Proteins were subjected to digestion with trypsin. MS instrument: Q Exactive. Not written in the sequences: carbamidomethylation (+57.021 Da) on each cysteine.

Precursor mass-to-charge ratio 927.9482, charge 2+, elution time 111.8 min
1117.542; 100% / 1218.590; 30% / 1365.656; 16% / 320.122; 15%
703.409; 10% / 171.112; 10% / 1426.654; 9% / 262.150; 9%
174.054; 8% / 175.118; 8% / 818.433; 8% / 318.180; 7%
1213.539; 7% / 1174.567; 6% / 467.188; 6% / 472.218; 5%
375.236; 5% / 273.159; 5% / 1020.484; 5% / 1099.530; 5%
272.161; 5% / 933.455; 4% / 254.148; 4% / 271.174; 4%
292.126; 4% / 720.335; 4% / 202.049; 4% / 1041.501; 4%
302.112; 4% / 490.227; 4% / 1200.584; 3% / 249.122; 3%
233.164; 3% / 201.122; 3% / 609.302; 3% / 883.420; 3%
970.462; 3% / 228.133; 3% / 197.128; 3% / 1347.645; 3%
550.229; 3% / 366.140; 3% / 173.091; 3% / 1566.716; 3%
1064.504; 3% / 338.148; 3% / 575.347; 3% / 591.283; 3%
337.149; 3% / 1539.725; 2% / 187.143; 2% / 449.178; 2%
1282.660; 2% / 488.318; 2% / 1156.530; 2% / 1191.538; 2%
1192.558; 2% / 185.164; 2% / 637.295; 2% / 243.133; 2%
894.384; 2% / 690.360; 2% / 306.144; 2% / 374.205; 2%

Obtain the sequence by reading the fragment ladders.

Precursor m/z = 927.9482, charge = 2+, neutral mass = 1853.882 Da.

y-ion ladder, read starting at the C-terminus, from H2O plus a proton (19.018):
y1 175.118: +156.100 = R
y2 262.150: +87.032 = S
y3 375.236: +113.086 = L/I
y4 488.318: +113.082 = L/I
y5 575.347: +87.029 = S
y6 703.409: +128.062 = Q
y7 818.433: +115.024 = D
y8 933.455: +115.022 = D
y9 1020.484: +87.029 = S
y10 1117.542: +97.058 = P
y11 1218.590: +101.048 = T
y12 1365.656: +147.066 = F
Intact peptide (MH+) less the final y ion: 489.23 = a gap that this step does not resolve

b ions read from the N-terminal end; the starting point is a proton (1.007):
b2 171.112: +170.105 = possibly A + V, or G + L/I
b3 272.161: +101.049 = T
b ion 490.227: +218.066 = possibly A + M(+15.99), or M + S
b ion 637.295: +147.068 = F

The steps fix [gap 170.105]T[gap 218.066]FTPSDDQSLLSR, where a mass stands for residues that they leave open. Read L as L or I.

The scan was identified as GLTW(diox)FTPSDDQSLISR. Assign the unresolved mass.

GL accounts for the 170.105 gap (calc. 170.106).
W(diox) accounts for the 218.066 gap (calc. 218.069).
Whole peptide: calculated 1853.880 Da, measured 1853.882.

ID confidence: very likely
Fragment ions: {"b2": 171.112, "y1": 175.118, "internal-SL": 201.122, "internal-FT": 249.122, "b3-H2O": 254.148, "y2": 262.150, "b3": 272.161, "internal-TW(diox)-CO": 292.126, "internal-TW(diox)-H2O": 302.112, "internal-TW(diox)": 320.122, "internal-W(diox)F-CO": 338.148, "internal-W(diox)F": 366.140, "y3": 375.236, "internal-TW(diox)F-H2O": 449.178, "internal-TW(diox)F": 467.188, "b4-H2O": 472.218, "y4": 488.318, "b4": 490.227, "y5": 575.347, "a5": 609.302, "b5": 637.295, "y6": 703.409, "b6-H2O": 720.335, "y7": 818.433, "y8": 933.455, "y9": 1020.484, "y10-H2O": 1099.530, "y10": 1117.542, "y11-H2O": 1200.584, "y11": 1218.590, "y12-H2O": 1347.645, "y12": 1365.656}